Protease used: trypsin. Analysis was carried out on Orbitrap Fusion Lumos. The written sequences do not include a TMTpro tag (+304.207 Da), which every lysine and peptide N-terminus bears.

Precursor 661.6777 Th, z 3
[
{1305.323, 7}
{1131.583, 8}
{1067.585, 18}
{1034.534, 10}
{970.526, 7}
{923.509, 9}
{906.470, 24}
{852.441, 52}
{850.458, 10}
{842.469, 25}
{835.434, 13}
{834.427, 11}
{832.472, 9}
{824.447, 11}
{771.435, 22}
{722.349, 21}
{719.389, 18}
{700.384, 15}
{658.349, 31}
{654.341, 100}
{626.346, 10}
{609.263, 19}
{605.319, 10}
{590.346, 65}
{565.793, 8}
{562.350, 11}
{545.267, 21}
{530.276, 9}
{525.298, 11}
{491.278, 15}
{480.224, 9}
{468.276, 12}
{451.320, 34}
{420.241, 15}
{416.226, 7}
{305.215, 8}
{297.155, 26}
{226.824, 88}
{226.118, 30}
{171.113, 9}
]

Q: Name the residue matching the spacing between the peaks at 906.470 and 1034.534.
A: Delta = 128.064; match: glutamine (Q) (residue mass 128.059).

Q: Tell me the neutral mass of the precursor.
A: From (m/z − 1.00728) × 3 we get 1982.011 Da.

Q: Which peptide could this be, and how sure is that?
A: YGEPTPQALLESAM(+15.99)R
Match confidence: 99%

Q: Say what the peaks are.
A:
  480.224 y4
  609.263 y5
  722.349 y6
  835.434 y7
  906.470 y8
  1034.534 y9
  1131.583 y10
  468.276 b1
  525.298 b2
  654.341 b3
  852.441 b5
  416.226 y4-CH4SO
  545.267 y5-CH4SO
  658.349 y6-CH4SO
  771.435 y7-CH4SO
  842.469 y8-CH4SO
  970.526 y9-CH4SO
  1067.585 y10-CH4SO
  834.427 b5-H2O
  626.346 a3
  824.447 a5
  297.155 PQA internal
  305.215 tag ion

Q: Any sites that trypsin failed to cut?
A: Missed cleavages: none.

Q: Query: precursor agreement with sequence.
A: The calculated value is m/z 661.6774, and the resulting error is +0.5 ppm.

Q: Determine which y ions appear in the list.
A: y4, y5, y6, y7, y8, y9 and y10.

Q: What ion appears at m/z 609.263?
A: You are looking at y5 at m/z 609.263, which corresponds to the last 5 residues (ESAMR), charge 1+.